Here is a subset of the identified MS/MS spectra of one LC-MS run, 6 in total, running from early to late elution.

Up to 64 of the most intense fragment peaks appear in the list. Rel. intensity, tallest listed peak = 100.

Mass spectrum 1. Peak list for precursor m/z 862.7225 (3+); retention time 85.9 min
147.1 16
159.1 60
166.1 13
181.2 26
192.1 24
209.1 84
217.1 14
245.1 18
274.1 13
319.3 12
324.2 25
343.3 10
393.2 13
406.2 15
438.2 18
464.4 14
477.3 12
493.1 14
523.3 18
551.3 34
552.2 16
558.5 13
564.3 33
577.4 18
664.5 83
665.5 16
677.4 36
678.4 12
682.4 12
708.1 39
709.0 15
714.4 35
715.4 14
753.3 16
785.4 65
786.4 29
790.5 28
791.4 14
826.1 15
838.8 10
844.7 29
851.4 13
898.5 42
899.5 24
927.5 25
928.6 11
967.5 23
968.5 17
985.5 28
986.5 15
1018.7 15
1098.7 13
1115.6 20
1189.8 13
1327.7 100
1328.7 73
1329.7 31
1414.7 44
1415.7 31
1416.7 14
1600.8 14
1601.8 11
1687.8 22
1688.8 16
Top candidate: DEFTNTC[Nethylmaleimide]PSDKEVEIAYSDVAK [90%]
Modified residues: N-ethylmaleimide on C7
Chemical formula: C111H168N26O43S
Mass error: -0.9 ppm
Stretches of unproven order: D1-E2, F3-T4, N5-T6, P8-I15, Y17-D19, V20-A21
Peak labels:
- 147.1: y1
- 159.1: y3++
- 682.4: y6
- 753.3: y7
- 826.1: y15++
- 551.3: y15+++
- 245.1: b2
- 493.1: b4
- 708.1: b6
- 217.1: a2
- 709.0: b6 M+1

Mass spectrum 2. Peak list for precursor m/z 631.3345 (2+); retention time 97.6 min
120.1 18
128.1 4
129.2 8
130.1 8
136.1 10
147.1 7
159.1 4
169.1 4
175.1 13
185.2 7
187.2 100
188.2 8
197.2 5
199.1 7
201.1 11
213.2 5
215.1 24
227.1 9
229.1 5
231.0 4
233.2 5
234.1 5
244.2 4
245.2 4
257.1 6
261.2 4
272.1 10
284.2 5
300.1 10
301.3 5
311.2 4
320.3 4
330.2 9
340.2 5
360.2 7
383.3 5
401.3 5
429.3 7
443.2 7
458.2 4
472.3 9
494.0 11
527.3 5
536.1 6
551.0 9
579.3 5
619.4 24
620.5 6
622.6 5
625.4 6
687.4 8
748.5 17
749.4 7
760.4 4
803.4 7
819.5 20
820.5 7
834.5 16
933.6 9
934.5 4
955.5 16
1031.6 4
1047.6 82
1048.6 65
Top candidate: TIC[Nethylmaleimide]AEFAILR [99%]
Modified residues: N-ethylmaleimide on C3
Chemical formula: C57H92N14O16S
Mass error: +0.6 ppm
Stretches of unproven order: T1-I2
Peak labels:
- 175.1: y1
- 401.3: y3
- 472.3: y4
- 619.4: y5
- 748.5: y6
- 819.5: y7
- 1047.6: y8
- 215.1: b2
- 443.2: b3
- 383.3: y3-H2O
- 197.2: b2-H2O
- 625.4: b5-H2O
- 187.2: a2
- 120.1: imm(F)
- 620.5: y5 M+1
- 749.4: y6 M+1
- 820.5: y7 M+1
- 1048.6: y8 M+1

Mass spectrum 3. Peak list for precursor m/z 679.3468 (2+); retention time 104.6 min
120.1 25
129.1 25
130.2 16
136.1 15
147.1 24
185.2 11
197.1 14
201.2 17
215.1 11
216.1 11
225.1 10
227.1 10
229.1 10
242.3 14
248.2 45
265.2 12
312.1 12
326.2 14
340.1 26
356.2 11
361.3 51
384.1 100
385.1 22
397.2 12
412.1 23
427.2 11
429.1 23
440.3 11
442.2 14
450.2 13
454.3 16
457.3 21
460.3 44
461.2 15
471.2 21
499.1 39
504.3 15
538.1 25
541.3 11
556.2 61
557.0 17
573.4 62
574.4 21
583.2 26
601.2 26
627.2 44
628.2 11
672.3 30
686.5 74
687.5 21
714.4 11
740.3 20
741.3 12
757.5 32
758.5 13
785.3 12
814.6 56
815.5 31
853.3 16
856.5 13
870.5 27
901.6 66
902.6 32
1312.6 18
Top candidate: C[Nethylmaleimide]C[Nethylmaleimide]SGAIIVLTK [99%]
Modified residues: N-ethylmaleimide on C1 and N-ethylmaleimide on C2
Chemical formula: C59H100N14O18S2
Mass error: +0.7 ppm
Stretches of unproven order: none
Peak labels:
- 147.1: y1
- 248.2: y2
- 361.3: y3
- 460.3: y4
- 573.4: y5
- 686.5: y6
- 757.5: y7
- 814.6: y8
- 901.6: y9
- 457.3: b2
- 601.2: b4
- 672.3: b5
- 785.3: b6
- 129.1: y1-H2O
- 583.2: b4-H2O
- 201.2: a1
- 429.1: a2
- 461.2: y4 M+1
- 574.4: y5 M+1
- 687.5: y6 M+1
- 758.5: y7 M+1
- 815.5: y8 M+1
- 902.6: y9 M+1

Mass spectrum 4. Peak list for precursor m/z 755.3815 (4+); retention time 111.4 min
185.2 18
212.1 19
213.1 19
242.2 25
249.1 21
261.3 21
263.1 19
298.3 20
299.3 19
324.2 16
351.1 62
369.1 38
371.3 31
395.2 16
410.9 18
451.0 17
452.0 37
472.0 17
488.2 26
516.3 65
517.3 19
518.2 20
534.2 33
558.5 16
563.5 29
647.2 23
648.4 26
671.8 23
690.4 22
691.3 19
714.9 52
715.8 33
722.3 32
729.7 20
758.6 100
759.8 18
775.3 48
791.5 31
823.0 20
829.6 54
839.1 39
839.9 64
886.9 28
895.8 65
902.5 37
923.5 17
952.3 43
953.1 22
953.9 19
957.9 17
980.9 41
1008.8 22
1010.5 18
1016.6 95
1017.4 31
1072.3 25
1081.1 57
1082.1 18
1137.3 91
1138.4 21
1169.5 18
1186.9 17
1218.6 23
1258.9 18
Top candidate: [Gln->pyro-Glu]-QSTSFLVLQEILESEEKGDPNKPSGFR [90%]
Modified residues: cyclisation to pyroglutamate on the N-terminus
Chemical formula: C133H208N34O46
Mass error: -0.4 ppm
Protein: PDZ and LIM domain protein 1 (PDLIM1, O00151)
Organism: Homo sapiens
Stretches of unproven order: Q1-F5, L8-Q9, E13-D19, P20-K22, P23-R27
Peak labels:
- 563.5: y5
- 902.5: y8
- 452.0: y8++
- 839.1: y15++
- 895.8: y16++
- 952.3: y17++
- 1016.6: y18++
- 1137.3: y20++
- 758.6: y20+++
- 1186.9: y21++
- 791.5: y21+++
- 534.2: b5
- 647.2: b6
- 369.1: b4-H2O

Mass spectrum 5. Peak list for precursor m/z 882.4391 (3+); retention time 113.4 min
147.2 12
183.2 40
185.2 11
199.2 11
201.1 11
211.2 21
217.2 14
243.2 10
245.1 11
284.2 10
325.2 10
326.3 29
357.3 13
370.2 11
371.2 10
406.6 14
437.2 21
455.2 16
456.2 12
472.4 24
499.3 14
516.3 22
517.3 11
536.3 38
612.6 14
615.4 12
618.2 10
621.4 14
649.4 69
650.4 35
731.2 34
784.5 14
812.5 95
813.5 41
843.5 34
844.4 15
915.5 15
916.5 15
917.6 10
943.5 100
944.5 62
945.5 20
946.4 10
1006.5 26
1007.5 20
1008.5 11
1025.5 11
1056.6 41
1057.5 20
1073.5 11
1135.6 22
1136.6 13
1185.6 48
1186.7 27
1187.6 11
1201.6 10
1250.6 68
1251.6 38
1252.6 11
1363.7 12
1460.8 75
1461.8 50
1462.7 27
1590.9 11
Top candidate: HGLEVIYMIEPIDEYC[Nethylmaleimide]VQQLK [99%]
Modified residues: N-ethylmaleimide on C16
Chemical formula: C120H185N27O36S2
Mass error: +1.4 ppm
Stretches of unproven order: H1-E4, Q18-L20
Peak labels:
- 147.2: y1
- 516.3: y4
- 615.4: y5
- 843.5: y6
- 1006.5: y7
- 1135.6: y8
- 1250.6: y9
- 1363.7: y10
- 1460.8: y11
- 731.2: y11++
- 437.2: b4
- 536.3: b5
- 649.4: b6
- 325.2: b6++
- 812.5: b7
- 406.6: b7++
- 943.5: b8
- 472.4: b8++
- 1056.6: b9
- 1185.6: b10
- 243.2: y2-NH3
- 370.2: y3-H2O
- 499.3: y4-NH3
- 621.4: a6
- 784.5: a7
- 650.4: b6 M+1
- 813.5: b7 M+1
- 844.4: y6 M+1
- 944.5: b8 M+1
- 1007.5: y7 M+1
- 1057.5: b9 M+1
- 1136.6: y8 M+1
- 1186.7: b10 M+1
- 1251.6: y9 M+1
- 1461.8: y11 M+1

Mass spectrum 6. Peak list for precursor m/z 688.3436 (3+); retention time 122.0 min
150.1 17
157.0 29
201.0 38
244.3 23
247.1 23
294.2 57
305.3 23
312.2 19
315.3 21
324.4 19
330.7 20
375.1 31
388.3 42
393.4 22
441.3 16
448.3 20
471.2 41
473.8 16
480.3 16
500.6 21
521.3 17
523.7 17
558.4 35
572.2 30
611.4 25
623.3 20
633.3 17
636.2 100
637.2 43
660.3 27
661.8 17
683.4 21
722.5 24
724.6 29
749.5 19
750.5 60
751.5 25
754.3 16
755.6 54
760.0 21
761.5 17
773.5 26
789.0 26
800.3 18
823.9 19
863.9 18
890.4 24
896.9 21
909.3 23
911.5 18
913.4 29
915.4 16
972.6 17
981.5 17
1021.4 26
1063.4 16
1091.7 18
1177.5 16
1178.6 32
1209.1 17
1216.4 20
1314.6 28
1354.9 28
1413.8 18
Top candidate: SPLLFTLAENC[Nethylmaleimide]IDQVM[Oxidation]K [85%]
Modified residues: N-ethylmaleimide on C11 and oxidation on M16
Chemical formula: C91H147N21O29S2
Mass error: -1.2 ppm
Protein: Tetratricopeptide repeat protein 27 (TTC27, Q6P3X3)
Organism: Homo sapiens
Stretches of unproven order: S1-F5, T6-E9, N10-C11, Q14-V15, M16-K17
Peak labels:
- 294.2: y2
- 521.3: y4
- 636.2: y5
- 749.5: y6
- 1091.7: y8
- 558.4: b5
- 972.6: b9
- 1314.6: b11
- 157.0: a2
- 375.1: y3-H2O or y6++
- 393.4: y3 or b4-H2O
- 637.2: y5 M+1

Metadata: The study's record names Homo sapiens and Mus musculus. In situ TCA precipitation, lysis with NEM thiol blocking, acetone re-precipitation, in-gel trypsin digestion; C18 nanoLC 130-min gradient, Orbitrap Fusion Lumos with FAIMS (-40/-55/-70 V), DDA with HCD and ion-trap MS2. Sample details: extract: in-gel tryptic digest. The enzyme used for digestion was trypsin. Note that the data were acquired on Orbitrap Fusion Lumos with HCD fragmentation. The fragment scans are low resolution (about ±0.5 m/z).